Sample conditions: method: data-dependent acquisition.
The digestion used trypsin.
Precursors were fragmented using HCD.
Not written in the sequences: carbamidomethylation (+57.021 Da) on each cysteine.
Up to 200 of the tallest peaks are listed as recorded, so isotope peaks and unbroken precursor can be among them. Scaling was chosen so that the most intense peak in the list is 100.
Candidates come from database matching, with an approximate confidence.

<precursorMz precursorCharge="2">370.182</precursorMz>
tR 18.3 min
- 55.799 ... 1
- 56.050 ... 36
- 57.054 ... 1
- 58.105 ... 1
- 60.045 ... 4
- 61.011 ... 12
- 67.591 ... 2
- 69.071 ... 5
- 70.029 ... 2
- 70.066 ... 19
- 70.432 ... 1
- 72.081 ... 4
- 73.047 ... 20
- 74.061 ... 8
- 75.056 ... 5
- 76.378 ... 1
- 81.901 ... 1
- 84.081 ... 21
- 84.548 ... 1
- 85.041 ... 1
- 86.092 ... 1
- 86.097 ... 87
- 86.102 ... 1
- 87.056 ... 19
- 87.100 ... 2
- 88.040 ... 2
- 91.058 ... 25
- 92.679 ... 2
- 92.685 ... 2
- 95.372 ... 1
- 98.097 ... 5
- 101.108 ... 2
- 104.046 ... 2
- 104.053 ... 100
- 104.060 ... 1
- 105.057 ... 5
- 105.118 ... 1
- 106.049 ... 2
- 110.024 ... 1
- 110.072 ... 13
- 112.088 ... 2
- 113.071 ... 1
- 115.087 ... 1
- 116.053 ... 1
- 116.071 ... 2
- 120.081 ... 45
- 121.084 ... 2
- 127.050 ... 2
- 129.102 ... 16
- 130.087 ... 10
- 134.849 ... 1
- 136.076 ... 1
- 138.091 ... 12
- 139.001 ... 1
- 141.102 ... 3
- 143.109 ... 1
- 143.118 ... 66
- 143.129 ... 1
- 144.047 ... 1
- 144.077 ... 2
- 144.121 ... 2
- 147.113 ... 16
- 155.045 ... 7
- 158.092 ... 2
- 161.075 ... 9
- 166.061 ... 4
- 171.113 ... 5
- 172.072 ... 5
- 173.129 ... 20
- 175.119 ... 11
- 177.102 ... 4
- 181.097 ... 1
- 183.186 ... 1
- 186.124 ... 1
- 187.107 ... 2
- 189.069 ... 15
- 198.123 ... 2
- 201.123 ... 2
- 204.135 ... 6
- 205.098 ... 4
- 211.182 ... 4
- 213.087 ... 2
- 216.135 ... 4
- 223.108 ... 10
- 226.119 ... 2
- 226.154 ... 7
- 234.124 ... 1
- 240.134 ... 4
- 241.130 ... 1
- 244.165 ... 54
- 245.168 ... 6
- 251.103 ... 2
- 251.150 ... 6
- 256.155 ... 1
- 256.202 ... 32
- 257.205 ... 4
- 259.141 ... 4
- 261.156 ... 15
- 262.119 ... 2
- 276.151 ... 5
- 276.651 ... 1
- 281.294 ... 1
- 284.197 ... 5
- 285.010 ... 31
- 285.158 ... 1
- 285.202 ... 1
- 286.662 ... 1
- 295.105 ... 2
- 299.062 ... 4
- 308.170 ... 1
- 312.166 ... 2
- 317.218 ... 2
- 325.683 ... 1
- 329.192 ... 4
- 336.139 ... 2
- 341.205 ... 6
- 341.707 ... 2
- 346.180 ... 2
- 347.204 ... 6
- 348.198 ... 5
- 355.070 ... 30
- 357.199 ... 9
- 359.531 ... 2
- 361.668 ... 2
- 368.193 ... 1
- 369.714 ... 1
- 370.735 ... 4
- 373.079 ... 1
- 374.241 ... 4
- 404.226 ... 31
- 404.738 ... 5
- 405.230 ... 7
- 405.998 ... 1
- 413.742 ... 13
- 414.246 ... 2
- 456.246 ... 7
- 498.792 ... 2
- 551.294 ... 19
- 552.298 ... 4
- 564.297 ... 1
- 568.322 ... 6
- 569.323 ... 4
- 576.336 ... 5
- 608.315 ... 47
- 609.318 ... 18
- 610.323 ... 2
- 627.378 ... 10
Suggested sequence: MGFGATR
Reliability: 98%
PTMs: none | Chemical formula: C31H50N10O9S | Share of listed intensity explained: 29% | Bond coverage: 5 of 6 | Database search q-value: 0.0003 | Neutral mass: 738.349 Da | Order taken from the database: A5-T6
What each peak is: 104.053 is immonium M | 608.315 is y6 | 120.081 is immonium F | 404.226 is y4 | 551.294 is y5 | 609.318 is y6 iso1 | 189.069 is b2 | 175.119 is y1 | 161.075 is a2 | 74.061 is immonium T | 405.230 is y4 iso1 | 347.204 is y3 | 276.151 is y5^2 | 105.057 is immonium M iso1 | 552.298 is y5 iso1 | 259.141 is y2-NH3 | 329.192 is y3-H2O | 262.119 is internal GFG | 121.084 is immonium F iso1 | 158.092 is y1-NH3 | 112.088 is immonium R-NH3 | 361.668 is p-NH3^2 | 336.139 is b3 | 610.323 is y6 iso2 | 276.651 is y5^2 iso1